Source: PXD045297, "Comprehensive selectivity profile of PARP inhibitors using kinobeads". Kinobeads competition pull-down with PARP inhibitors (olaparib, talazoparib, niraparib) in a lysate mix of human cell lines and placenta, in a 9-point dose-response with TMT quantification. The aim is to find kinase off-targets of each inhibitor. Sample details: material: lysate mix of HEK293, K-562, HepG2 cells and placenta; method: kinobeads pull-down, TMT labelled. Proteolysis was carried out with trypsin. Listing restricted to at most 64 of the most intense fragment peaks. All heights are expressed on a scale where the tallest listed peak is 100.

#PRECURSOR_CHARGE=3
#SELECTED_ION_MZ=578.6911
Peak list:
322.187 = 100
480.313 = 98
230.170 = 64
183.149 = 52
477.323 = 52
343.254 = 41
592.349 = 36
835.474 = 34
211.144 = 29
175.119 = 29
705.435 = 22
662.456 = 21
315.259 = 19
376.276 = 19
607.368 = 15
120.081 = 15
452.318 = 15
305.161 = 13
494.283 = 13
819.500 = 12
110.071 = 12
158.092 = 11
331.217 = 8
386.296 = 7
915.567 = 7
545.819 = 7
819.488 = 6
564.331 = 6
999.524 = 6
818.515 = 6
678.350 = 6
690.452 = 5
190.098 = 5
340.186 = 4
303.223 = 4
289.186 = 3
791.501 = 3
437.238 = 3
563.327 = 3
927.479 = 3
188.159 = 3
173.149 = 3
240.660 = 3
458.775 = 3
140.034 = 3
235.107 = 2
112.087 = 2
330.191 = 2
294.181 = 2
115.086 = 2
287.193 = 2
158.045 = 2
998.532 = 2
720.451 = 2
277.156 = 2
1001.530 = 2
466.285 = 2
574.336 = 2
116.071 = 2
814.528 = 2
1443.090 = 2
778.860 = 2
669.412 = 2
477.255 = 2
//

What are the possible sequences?
(+229.16)-LHPLEPLLDTK(+229.16)
Probability correct: 99%

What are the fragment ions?
ion	m/z
b2	480.31
whole tag	230.17
y2	477.32
b1	343.25
y3	592.35
y4	705.44
a4	662.46
a1	315.26
y1	376.28
a2	452.32
H immonium	110.07
y6	915.57
b5	819.49
y5	818.52
b4	690.45
int(PLE)	340.19
b3²⁺	289.19
a5	791.50
int(PLEP)	437.24
b2²⁺	240.66
b6²⁺	458.78
y3-H2O	574.34

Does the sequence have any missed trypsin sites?
The peptide contains none.

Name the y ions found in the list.
y1, y2, y3, y4, y5 and y6.

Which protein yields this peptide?
Cyclin-T2 (CCNT2, O60583), residues 111 to 121.